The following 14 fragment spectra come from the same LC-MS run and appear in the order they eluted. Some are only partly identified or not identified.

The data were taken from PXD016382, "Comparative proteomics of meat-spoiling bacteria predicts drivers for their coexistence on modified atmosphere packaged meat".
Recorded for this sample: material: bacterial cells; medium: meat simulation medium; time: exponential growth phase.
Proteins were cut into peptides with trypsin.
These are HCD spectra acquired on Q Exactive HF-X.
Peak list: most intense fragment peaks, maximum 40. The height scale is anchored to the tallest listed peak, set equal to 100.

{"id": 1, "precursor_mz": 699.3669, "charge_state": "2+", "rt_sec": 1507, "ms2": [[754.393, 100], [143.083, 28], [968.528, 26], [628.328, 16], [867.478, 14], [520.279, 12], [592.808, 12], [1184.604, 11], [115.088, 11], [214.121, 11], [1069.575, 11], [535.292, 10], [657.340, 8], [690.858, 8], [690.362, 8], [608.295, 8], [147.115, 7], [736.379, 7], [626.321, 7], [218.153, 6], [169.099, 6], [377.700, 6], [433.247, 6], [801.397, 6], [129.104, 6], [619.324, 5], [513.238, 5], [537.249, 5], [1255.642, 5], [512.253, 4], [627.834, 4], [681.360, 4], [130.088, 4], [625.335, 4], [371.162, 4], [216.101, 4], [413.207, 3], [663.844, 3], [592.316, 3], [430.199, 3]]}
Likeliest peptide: AAAN(+0.98)TTLPHSSGAAK
How sure: high
Modifications: deamidation on N4
Chemical formula: C58H96N18O22
Backbone bonds with an ion: 12 of 14
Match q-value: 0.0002
Fragment assignments:
a2: 115.088
y1-H2O: 129.104
y1-NH3: 130.088
b2: 143.083
y1: 147.115
b3: 214.121
SGA internal: 216.101
y2: 218.153
y8^2+: 377.700
b5: 430.199
y5: 433.247
b6-H2O: 513.238
y6: 520.279
y11^2+: 535.292
PHSSGA internal: 537.249
y12^2+: 592.808
y13-H2O^2+: 619.324
b7-H2O: 626.321
y13^2+: 628.328
y7: 657.340
y14^2+: 663.844
parent-H2O^2+: 690.362
parent-H2O^2+ isotope: 690.858
y8-H2O: 736.379
y8: 754.393
y9: 867.478
y10: 968.528
y11: 1069.575
y12: 1184.604
y13: 1255.642

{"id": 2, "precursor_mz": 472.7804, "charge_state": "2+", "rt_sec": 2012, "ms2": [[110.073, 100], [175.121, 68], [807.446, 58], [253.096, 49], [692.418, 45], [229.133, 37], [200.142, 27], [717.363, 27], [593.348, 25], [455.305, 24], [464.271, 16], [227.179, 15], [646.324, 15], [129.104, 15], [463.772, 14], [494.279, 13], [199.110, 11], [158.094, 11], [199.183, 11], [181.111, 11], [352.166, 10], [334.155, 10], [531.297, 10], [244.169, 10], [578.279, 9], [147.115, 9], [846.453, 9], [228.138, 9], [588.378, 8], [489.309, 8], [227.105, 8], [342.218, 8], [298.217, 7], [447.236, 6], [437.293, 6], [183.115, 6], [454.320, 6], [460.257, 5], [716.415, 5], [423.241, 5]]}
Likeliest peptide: QDLVDKVK
How sure: low
Fragment assignments:
y1: 147.115
parent-H2O^2+: 463.772
parent-H2O^2+ isotope: 464.271
y4: 489.309
y5: 588.378

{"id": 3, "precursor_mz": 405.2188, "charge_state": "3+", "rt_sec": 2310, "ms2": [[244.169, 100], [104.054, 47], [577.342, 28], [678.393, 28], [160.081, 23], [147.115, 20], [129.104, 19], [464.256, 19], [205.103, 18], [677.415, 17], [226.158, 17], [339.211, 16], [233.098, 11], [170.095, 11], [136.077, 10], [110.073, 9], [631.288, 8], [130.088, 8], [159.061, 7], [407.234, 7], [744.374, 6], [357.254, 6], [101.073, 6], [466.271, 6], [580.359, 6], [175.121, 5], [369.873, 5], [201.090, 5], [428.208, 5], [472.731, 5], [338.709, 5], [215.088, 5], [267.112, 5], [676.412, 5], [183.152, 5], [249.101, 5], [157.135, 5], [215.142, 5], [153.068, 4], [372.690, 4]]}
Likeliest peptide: RIAELGMMHR
How sure: medium
Other possibilities: LSFGSPFSFPK (very low)
Another sequence also explains some of the peaks.
Fragment assignments (first sequence):
Imm-M: 104.054
Imm-H: 110.073
y1: 175.121
y6^2+: 372.690
y7-H2O^2+: 428.208
y8^2+: 472.731
y5: 631.288
y6: 744.374

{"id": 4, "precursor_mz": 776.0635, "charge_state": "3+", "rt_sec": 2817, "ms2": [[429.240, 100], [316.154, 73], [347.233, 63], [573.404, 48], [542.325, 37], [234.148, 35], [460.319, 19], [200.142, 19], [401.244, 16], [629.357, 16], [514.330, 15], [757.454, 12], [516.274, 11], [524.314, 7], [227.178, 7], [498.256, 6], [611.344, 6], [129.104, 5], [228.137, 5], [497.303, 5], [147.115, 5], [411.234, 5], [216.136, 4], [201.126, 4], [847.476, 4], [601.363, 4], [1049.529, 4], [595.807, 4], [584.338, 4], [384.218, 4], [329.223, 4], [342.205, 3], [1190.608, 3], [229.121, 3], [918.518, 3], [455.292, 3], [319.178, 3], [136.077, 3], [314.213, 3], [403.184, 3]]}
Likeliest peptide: no confident match

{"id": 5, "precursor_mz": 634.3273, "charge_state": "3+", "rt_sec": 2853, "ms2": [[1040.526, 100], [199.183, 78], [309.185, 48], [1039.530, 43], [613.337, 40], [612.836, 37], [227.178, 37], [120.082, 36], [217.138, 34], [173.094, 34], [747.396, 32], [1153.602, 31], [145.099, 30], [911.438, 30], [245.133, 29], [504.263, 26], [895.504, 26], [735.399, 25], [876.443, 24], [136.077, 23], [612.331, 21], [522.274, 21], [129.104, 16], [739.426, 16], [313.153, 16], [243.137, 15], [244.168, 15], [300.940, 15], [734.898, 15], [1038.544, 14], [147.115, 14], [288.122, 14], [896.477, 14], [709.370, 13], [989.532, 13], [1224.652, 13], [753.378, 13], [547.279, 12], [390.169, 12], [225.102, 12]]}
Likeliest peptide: HSPLSPYELELSTDSPK picked at isotope +1
How sure: high
Modifications: none
Chemical formula: C84H130N20O30
Backbone bonds with an ion: 8 of 16
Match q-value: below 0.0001
Fragment assignments:
y1-H2O: 129.104
Imm-Y: 136.077
y1: 147.115
b2: 225.102
y2: 244.168
PYE internal: 390.169
b5-H2O: 504.263
b5: 522.274
y5: 547.279
y7: 747.396
y8: 876.443
b8: 911.438
y9: 989.532

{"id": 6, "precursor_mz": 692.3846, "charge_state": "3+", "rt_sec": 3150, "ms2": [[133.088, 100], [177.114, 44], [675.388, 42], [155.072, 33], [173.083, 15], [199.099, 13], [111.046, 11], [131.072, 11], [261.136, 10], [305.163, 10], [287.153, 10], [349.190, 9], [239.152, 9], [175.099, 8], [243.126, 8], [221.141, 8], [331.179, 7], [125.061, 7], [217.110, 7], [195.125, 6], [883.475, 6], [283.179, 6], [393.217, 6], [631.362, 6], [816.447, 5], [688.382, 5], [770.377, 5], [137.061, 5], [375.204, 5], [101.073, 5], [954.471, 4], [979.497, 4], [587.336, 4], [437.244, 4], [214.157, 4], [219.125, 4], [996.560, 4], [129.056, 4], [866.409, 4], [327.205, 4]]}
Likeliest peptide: RLGEGEQLLVINNFTDQK picked at isotope +1
How sure: medium
Fragment assignments:
Imm-Q: 101.073
y7: 866.409
b8: 883.475
y8: 979.497
b9: 996.560

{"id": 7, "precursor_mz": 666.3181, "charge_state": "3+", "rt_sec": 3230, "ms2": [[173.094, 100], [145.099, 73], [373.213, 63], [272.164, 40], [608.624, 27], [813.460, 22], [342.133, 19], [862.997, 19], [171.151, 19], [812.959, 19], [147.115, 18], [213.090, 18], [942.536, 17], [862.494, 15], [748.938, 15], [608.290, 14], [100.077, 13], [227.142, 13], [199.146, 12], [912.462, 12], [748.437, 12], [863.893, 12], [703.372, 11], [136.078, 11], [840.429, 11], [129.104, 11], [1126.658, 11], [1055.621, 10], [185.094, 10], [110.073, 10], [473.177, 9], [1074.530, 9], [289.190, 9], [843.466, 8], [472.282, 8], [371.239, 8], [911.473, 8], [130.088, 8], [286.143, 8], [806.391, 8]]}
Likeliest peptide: ATPDEMLYYAHALDDAAK picked at isotope +2
How sure: fairly high
Modifications: none
Chemical formula: C88H131N21O30S
Backbone bonds with an ion: 7 of 17
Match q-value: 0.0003
Fragment assignments:
Imm-H: 110.073
y1-H2O: 129.104
y1-NH3: 130.088
Imm-Y: 136.078
y3^2+: 145.099
y1: 147.115
b2: 173.094
PD-CO internal: 185.094
PD internal: 213.090
y3-NH3: 272.164
y3: 289.190
PDE internal: 342.133
PDEM internal: 473.177
y16^3+: 608.290
y16^3+ isotope: 608.624
y7: 703.372
y8: 840.429
y9: 911.473
y10: 1074.530

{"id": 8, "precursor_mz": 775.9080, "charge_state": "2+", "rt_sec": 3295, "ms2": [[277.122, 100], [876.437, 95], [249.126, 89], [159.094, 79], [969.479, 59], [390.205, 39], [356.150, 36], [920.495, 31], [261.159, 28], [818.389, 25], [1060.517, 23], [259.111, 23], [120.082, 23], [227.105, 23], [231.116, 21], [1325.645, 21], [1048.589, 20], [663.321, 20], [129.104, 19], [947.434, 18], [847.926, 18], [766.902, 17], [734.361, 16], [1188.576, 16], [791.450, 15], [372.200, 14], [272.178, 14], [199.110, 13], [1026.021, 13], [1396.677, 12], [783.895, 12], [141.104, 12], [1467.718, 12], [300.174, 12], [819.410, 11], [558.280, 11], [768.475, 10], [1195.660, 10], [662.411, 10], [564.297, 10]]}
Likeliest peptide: (+26.02)-EAEFKEELFNLR
How sure: medium
Fragment assignments:
Imm-F: 120.082
a2: 199.110
b2: 227.105
b3: 356.150
y5: 662.411
parent-H2O^2+: 766.902
y6: 791.450
y7: 920.495
y8: 1048.589
y9: 1195.660

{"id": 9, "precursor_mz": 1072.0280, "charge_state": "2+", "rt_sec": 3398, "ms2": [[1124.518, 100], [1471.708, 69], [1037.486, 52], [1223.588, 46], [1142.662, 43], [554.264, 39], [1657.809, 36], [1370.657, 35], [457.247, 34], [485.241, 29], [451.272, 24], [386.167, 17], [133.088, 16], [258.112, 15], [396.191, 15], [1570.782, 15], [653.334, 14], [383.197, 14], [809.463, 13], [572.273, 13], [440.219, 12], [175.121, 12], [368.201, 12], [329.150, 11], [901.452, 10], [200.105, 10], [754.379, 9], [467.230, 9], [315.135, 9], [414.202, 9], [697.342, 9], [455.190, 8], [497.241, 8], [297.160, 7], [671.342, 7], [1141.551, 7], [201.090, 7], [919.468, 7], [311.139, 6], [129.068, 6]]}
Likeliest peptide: AGAEGVSVTFVSPNEMDYLR picked at isotope +1
How sure: high
Modifications: none
Chemical formula: C93H144N24O32S
Backbone bonds with an ion: 13 of 19
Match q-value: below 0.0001
Fragment assignments:
b2: 129.068
y1: 175.121
b3: 200.105
AE internal: 201.090
GAE internal: 258.112
b4-H2O: 311.139
GAEG internal: 315.135
b4: 329.150
y3: 451.272
a6: 457.247
b6-H2O: 467.230
b6: 485.241
b7-H2O: 554.264
b7: 572.273
b8-H2O: 653.334
b8: 671.342
y5: 697.342
b9-H2O: 754.379
b10-H2O: 901.452
b10: 919.468
y8: 1037.486
y9: 1124.518
y10: 1223.588
y11: 1370.657
y12: 1471.708
y13: 1570.782
y14: 1657.809

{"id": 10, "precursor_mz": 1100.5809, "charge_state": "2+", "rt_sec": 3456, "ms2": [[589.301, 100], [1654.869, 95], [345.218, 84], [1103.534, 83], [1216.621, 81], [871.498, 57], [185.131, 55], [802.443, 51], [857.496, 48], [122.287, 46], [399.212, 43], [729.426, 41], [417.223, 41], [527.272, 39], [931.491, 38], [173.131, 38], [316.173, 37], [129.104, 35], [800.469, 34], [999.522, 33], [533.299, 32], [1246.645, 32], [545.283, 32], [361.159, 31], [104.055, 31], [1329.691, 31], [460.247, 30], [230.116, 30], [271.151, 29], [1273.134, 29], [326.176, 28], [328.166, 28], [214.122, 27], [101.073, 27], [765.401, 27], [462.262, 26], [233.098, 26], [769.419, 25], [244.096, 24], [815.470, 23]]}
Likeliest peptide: ALMTQPDLILGDEPTAALDSK picked at isotope +1
How sure: high
Modifications: none
Chemical formula: C95H159N23O34S
Backbone bonds with an ion: 10 of 20
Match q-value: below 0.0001
Fragment assignments:
Imm-Q: 101.073
Imm-M: 104.055
y1-H2O: 129.104
b2: 185.131
TQ internal: 230.116
MT internal: 233.098
b3: 316.173
PDL internal: 326.176
MTQ internal: 361.159
b4-H2O: 399.212
b4: 417.223
y4: 462.262
b5-H2O: 527.272
y5: 533.299
b5: 545.283
y8: 802.443
y9: 931.491
y11: 1103.534
y12: 1216.621
y16: 1654.869

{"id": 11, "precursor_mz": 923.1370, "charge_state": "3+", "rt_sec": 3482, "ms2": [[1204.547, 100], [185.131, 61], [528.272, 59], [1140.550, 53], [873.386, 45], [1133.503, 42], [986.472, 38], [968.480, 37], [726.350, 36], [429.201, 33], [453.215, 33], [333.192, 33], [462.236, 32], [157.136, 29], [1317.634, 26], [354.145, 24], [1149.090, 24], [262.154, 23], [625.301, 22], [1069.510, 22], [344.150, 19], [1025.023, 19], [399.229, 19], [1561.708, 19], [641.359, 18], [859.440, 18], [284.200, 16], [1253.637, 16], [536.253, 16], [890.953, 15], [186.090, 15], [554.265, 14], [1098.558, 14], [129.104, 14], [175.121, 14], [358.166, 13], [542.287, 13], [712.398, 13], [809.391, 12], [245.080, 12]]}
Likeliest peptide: QGANVTFIGATGDDDNGELFNELLKK picked at isotope +1
How sure: low
Fragment assignments:
y1-H2O: 129.104
b2: 186.090
b4-NH3: 354.145
b5-NH3: 453.215
b6-NH3: 554.265
y18^2+: 968.480
y19^2+: 1025.023
y20^2+: 1098.558
y21^2+: 1149.090

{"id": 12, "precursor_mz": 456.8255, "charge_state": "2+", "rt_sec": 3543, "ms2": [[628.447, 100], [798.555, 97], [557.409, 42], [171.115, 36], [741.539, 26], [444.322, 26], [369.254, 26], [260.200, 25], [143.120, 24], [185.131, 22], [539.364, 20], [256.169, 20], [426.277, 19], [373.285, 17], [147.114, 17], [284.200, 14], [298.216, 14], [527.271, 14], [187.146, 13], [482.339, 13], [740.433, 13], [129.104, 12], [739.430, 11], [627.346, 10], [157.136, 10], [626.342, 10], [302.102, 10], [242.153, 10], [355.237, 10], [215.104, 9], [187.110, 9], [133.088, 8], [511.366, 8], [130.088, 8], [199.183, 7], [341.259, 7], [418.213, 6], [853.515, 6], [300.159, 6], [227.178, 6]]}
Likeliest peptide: LGIALAIIK picked at isotope +1
How sure: low
Other possibilities: LGIALALLK picked at isotope +1 (low)
Mass alone cannot separate the I and L versions.
Fragment assignments (first sequence):
y1-H2O: 129.104
y1-NH3: 130.088
a2: 143.120
y1: 147.114
IA-CO internal: 157.136
b2: 171.115
IA internal: 185.131
II-CO internal: 199.183
II internal: 227.178
GIA internal: 242.153
ALA internal: 256.169
y2: 260.200
b3: 284.200
IAL internal: 298.216
b4: 355.237
IALA internal: 369.254
y3: 373.285
y4: 444.322
a6: 511.366
b6: 539.364
y5: 557.409
y6: 628.447
y7: 741.539
y8: 798.555

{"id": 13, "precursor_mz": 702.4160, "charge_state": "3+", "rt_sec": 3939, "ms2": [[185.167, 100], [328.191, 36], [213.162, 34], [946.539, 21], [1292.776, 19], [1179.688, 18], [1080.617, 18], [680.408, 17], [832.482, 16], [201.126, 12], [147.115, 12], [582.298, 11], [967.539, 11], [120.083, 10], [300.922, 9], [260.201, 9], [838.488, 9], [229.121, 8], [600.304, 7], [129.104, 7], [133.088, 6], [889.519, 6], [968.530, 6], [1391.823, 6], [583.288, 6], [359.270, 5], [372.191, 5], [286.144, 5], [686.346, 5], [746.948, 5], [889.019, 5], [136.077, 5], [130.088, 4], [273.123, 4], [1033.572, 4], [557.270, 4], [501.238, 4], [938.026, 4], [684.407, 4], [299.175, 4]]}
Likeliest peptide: LVDLGNTVIVIEHNLDVIK picked at isotope +1
How sure: high
Modifications: none
Chemical formula: C95H162N24O29
Backbone bonds with an ion: 12 of 18
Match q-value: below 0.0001
Fragment assignments:
y1-H2O: 129.104
y1-NH3: 130.088
y1: 147.115
a2: 185.167
TV internal: 201.126
b2: 213.162
DL internal: 229.121
y2: 260.201
GNT internal: 273.123
DLG internal: 286.144
b3: 328.191
y3: 359.270
GNTV internal: 372.191
y6-NH3: 684.407
y13^2+: 746.948
y15^2+: 832.482
y7: 838.488
y16^2+: 889.019
y16^2+ isotope: 889.519
y17-NH3^2+: 938.026
y17^2+: 946.539
y8: 967.539
y9: 1080.617
y10: 1179.688
y11: 1292.776

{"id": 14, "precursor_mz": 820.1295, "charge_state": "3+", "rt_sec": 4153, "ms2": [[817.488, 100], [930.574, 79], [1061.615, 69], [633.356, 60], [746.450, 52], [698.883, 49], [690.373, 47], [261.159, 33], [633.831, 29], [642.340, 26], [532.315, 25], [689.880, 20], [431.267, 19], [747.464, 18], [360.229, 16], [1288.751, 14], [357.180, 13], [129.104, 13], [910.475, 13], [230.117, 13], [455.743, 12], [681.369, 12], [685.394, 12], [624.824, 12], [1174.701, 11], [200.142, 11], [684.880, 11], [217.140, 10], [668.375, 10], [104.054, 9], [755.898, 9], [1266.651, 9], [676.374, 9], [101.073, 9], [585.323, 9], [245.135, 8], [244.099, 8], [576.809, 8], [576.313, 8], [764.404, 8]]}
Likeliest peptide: QTVDKLNQLENLMIALTTAVNK picked at isotope +1
How sure: high
Modifications: none
Chemical formula: C106H185N29O35S
Backbone bonds with an ion: 12 of 21
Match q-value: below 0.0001
Fragment assignments:
a1: 101.073
Imm-M: 104.054
y1-H2O: 129.104
LM-CO internal: 217.140
b2: 230.117
LM internal: 245.135
y2: 261.159
LEN internal: 357.180
y3: 360.229
y4: 431.267
b8-NH3^2+: 455.743
y5: 532.315
b10-H2O^2+: 576.313
b10-NH3^2+: 576.809
b10^2+: 585.323
b11-NH3^2+: 633.831
b11^2+: 642.340
b6-NH3: 668.375
b6: 685.394
b12-H2O^2+: 689.880
b12-NH3^2+: 690.373
b12^2+: 698.883
y7: 746.450
b13-NH3^2+: 755.898
b13^2+: 764.404
y8: 817.488
b8-NH3: 910.475
y9: 930.574
y10: 1061.615
y11: 1174.701
b11-NH3: 1266.651
y12: 1288.751